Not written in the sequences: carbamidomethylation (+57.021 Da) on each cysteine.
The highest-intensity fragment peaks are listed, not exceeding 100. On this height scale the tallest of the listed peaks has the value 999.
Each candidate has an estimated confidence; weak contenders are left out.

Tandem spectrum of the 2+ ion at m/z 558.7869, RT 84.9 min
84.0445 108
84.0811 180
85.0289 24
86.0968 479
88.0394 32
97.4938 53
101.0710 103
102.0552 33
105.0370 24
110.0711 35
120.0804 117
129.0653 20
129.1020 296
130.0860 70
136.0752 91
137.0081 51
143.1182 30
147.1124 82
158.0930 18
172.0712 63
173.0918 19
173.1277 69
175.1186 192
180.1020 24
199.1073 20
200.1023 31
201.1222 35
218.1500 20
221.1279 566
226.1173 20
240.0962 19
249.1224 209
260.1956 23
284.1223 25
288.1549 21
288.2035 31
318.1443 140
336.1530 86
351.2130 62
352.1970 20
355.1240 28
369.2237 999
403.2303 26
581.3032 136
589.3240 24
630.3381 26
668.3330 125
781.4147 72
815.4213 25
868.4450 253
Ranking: {"TFSLSPDPPR": "99%"}
Modified residues: none
Formula: C50H77N13O16
Theoretical neutral mass: 1115.5611 Da
Error: -1.7 ppm
Intensity explained: 69%
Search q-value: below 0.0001
Precursor neutral mass: 1115.559 Da
Ion assignments:
mz,ion
175.1186,y1
369.2237,y3
581.3032,y5
668.3330,y6
781.4147,y7
868.4450,y8
249.1224,b2
336.1530,b3
158.0930,y1-NH3
351.2130,y3-H2O
352.1970,y3-NH3
318.1443,b3-H2O
221.1279,a2
173.1277,SL-CO internal
201.1222,SL internal
288.1549,SLS internal
86.0968,imm. L/I
88.0394,imm. D
120.0804,imm. F

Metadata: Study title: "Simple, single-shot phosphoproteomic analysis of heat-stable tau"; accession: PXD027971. Species listed for the study: Macaca mulatta and Rattus norvegicus. Sample conditions: material: dorsolateral prefrontal cortex; time: 19.5 years of age; age group: aged, low tau phosphorylation; extract: heat-stable fraction, total lysate (unenriched). For digestion, trypsin was used. The instrument was Q Exactive.